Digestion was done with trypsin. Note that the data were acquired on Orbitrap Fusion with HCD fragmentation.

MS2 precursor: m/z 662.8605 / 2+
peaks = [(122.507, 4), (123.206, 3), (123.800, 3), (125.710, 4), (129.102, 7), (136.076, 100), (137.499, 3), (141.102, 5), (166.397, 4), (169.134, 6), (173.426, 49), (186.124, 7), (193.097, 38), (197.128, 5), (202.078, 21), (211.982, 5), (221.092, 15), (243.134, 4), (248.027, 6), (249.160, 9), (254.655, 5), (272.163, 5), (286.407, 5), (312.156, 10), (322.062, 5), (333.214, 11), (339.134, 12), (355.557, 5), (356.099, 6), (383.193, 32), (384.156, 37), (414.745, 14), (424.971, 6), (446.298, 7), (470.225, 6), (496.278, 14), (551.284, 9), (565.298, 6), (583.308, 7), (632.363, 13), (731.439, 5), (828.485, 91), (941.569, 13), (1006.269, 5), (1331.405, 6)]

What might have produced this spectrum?
GYYLPVDAISVK
Estimated confidence: firm, 99%

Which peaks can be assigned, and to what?
129.102  y1-H2O
136.076  Y immonium
169.134  int(PV-CO)
193.097  a2
197.128  int(PV)
221.092  b2
272.163  int(AIS)
312.156  int(PVD)
333.214  y3
383.193  int(PVDA)
384.156  b3
414.745  y8^2
446.298  y4
496.278  int(PVDAI)
583.308  int(PVDAIS)
632.363  y6
828.485  y8
941.569  y9